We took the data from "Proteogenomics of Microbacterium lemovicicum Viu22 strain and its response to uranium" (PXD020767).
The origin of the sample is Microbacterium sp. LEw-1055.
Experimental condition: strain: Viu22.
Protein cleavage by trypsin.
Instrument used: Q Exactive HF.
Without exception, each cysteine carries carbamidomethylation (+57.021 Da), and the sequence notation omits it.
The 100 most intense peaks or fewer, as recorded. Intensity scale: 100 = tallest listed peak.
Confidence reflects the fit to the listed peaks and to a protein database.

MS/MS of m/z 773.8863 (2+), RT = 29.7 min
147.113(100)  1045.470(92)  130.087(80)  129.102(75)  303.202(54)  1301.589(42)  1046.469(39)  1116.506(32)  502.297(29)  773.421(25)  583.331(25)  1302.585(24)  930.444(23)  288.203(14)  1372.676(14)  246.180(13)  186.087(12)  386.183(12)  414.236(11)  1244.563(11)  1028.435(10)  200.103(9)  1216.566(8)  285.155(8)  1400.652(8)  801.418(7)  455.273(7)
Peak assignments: 129.102: y1-18, 130.087: y1-17, 147.113: y1, 186.087: int GQ, 200.103: int AQ, 246.180: y2, 285.155: int QGV, 303.202: y3, 414.236: y4-17, 455.273: b4, 502.297: y5, 583.331: b5, 930.444: b8, 1028.435: b9-17, 1045.470: b9, 1046.469: b9 13C, 1116.506: b10, 1216.566: a11, 1244.563: b11, 1301.589: b12, 1302.585: b12 13C, 1400.652: b13
Assignment: RGQIQSMEDAQGVK
Chance of being right: 0.99
Modifications: none
Molecular formula: C62H107N21O23S
Error: +0.7 ppm
Share of listed intensity explained: 91%
Bonds covered: 8 of 13
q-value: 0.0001
Observed mass: 1545.758 Da